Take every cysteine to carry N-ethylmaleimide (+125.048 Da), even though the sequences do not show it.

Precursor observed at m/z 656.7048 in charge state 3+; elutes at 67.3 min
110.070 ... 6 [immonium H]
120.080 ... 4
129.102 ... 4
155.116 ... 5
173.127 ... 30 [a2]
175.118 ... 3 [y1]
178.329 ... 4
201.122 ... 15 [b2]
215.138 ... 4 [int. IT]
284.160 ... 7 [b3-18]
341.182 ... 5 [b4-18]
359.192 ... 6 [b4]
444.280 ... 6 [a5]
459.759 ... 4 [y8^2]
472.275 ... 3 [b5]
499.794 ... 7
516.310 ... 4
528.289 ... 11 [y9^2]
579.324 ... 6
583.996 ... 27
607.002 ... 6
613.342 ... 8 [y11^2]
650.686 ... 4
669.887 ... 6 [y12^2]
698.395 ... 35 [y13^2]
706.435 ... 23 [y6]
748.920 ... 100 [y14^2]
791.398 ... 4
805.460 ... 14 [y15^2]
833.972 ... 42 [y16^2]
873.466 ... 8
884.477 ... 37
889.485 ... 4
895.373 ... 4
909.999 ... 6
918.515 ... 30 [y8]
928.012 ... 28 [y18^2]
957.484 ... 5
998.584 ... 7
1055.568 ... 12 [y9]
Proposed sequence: LSTGITGLAVHPDPLHALR, 99%
Mods: none
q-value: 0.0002
Neutral mass: 1967.093 Da
Order not shown by the fragments: A9-V10, P12-D13, P14-L18

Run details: The study's record names Yarrowia lipolytica and Rhodotorula toruloides. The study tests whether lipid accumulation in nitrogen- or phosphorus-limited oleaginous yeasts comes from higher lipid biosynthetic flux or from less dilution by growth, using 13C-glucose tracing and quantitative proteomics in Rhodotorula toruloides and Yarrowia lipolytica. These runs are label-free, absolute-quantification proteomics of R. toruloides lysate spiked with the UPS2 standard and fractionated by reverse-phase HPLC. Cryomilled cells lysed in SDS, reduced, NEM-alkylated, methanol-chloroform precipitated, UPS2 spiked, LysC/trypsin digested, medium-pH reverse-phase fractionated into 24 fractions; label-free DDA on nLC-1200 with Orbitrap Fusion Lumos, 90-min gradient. The sample: strain: IFO0880; material: cells; method: label-free data-dependent acquisition, Orbitrap Fusion Lumos. Proteolysis was carried out with trypsin. Fragmentation method: HCD.